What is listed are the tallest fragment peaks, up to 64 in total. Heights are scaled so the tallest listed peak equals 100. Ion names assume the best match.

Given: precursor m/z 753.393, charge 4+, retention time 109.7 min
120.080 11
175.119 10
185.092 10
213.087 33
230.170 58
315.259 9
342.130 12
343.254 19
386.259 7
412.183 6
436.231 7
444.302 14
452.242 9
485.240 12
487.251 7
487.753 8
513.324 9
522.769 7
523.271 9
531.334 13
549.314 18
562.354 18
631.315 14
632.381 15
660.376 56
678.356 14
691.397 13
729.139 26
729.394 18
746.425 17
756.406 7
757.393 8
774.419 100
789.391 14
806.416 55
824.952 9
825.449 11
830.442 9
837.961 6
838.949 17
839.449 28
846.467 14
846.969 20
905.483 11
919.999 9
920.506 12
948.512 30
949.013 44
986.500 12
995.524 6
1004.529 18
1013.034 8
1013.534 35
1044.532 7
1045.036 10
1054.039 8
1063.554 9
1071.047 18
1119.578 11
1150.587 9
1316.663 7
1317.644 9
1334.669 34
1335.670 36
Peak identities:
m/z 175.119: y1
m/z 436.231: y3
m/z 549.314: y4
m/z 678.356: y5
m/z 806.416: y6
m/z 905.483: y7
m/z 1063.554: y9
m/z 1150.587: y10
m/z 1334.669: y12
m/z 846.467: y13^2
m/z 919.999: y14^2
m/z 948.512: y15^2
m/z 1013.034: y16^2
m/z 343.254: b1
m/z 444.302: b2
m/z 531.334: b3
m/z 660.376: b4
m/z 774.419: b5
m/z 986.500: b7
m/z 838.949: b11^2
m/z 789.391: y6-NH3
m/z 523.271: y9-H2O^2
m/z 1316.663: y12-H2O
m/z 1317.644: y12-NH3
m/z 837.961: y13-NH3^2
m/z 1004.529: y16-NH3^2
m/z 513.324: b3-H2O
m/z 756.406: b5-H2O
m/z 757.393: b5-NH3
m/z 830.442: b11-NH3^2
m/z 1044.532: b16-H2O^2
m/z 1045.036: b16-NH3^2
m/z 315.259: a1
m/z 632.381: a4
m/z 746.425: a5
m/z 185.092: PS internal
m/z 213.087: PD internal
m/z 342.130: PDE internal
m/z 562.354: GFK(tmt) internal
m/z 691.397: EGFK(tmt) internal
m/z 120.080: immonium F
m/z 230.170: cleaved tag
m/z 839.449: b11^2+i
m/z 846.969: y13^2+i
m/z 920.506: y14^2+i
m/z 949.013: y15^2+i
m/z 1335.670: y12+i
Sequence: (tmt)-ITSENPDEGFK(tmt)PSSGTVQELNFR
Chance of being right: 0.99
Modified residues: a TMT 6/10/11-plex tag on the N-terminus and a TMT 6/10/11-plex tag on K11 | Chemical formula: C126[13C]8H210N32[15N]2O44 | Calculated mass: 3009.5449 Da | Explained intensity: 81% | Order taken from the database: P6-D7, P12-S13, G15-T16, N21-F22

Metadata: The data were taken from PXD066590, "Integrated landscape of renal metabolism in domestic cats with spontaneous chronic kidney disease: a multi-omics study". The specimen is from Felis catus. Experimental condition: material: kidney medulla. Proteolysis: trypsin. Note that the instrument was Orbitrap Fusion Lumos.